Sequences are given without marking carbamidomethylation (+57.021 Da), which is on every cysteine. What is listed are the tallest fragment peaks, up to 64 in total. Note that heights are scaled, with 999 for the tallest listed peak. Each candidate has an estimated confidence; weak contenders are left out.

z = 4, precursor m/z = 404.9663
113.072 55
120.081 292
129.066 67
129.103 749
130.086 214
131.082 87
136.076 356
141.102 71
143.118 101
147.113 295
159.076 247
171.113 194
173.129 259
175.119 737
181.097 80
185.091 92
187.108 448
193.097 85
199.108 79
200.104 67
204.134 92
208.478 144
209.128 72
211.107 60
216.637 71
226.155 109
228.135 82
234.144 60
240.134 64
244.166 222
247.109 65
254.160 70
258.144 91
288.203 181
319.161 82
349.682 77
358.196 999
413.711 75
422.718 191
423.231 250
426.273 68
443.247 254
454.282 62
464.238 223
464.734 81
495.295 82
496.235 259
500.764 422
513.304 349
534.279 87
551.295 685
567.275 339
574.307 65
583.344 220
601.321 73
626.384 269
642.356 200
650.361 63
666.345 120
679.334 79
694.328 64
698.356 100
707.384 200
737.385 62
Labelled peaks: y1 +R at 175.119, y3^2 +TR at 216.637, y6^2 +PGE at 358.196, y7^2 +E at 422.718, y8^2 +M(+15.99) at 496.235, b2 +KP at 226.155, b4 +TV at 426.273, b5 +S at 513.304, b6 +I at 626.384, y6-NH3 at 698.356, y6-NH3^2 at 349.682, y7-H2O^2 at 413.711, y8-CH4SO^2 at 464.238, b2-NH3 at 209.128, b5-H2O at 495.295
Rank 1: KPTVSIM(+15.99)EPGETRR (99%)
Backbone bonds with an ion: 8 of 13 | Organism: Homo sapiens | Order not shown by the fragments: K1-P2, T3-V4, P9-E11, T12-R13

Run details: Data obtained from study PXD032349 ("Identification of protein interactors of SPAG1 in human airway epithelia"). The sample analysed here came from Homo sapiens. Proteins were proteolysed with trypsin. Mass spectrometer Q Exactive HF, fragmentation HCD.